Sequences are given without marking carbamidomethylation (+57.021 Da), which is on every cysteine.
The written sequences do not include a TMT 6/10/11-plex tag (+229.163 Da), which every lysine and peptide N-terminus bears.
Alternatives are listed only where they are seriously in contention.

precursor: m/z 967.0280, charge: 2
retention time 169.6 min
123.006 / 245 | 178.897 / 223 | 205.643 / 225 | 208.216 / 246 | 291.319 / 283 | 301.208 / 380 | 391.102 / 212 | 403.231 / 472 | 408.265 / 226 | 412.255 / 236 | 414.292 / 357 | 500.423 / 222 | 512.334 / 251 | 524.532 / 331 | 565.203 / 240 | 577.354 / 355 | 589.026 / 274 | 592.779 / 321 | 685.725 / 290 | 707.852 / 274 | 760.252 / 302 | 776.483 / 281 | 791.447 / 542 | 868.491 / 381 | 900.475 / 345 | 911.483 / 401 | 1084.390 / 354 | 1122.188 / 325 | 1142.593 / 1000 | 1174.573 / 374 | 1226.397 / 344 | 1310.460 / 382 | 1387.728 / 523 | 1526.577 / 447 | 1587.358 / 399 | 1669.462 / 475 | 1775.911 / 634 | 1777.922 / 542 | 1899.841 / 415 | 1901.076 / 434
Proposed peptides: {"AIYVDLEPSVVDEVR": "90%"}
Formula: C84[13C]4H142N19[15N]O28 | Calculated mass: 1932.0407 Da | Precursor error: +0.4 ppm | Backbone bonds with an ion: 6 of 14 | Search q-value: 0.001 | Source protein: Tubulin alpha chain (MGAL_10B047033, A0A8B6C3H9) | Residues: 66-80 | Measured neutral mass: 1932.041 Da | Residues the ladder does not order: V4-D5, L6-E7, P8-D12, E13-R15
Assigned peaks:
| m/z | ion |
|---|---|
| 1142.59 | y10 |
| 791.45 | b5 |
| 403.23 | y3 |
| 301.21 | b1 |
| 414.29 | b2 |
| 577.35 | b3 |
| 900.48 | y8 |

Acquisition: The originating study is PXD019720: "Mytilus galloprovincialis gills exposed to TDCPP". organism=Mytilus galloprovincialis. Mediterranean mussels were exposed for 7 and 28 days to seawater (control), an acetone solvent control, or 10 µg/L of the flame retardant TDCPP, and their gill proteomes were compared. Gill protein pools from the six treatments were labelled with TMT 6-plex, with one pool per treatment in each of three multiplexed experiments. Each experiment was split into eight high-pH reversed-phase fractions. Conditions of this sample: run type: fraction series; material: gills; mixed conditions: control, solvent control (acetone) and TDCPP 10 µg/L at 7 and 28 days; extract: high pH reversed-phase peptide fraction; fraction: fraction 2. Digested with trypsin. Acquisition instrument: LTQ Orbitrap Elite.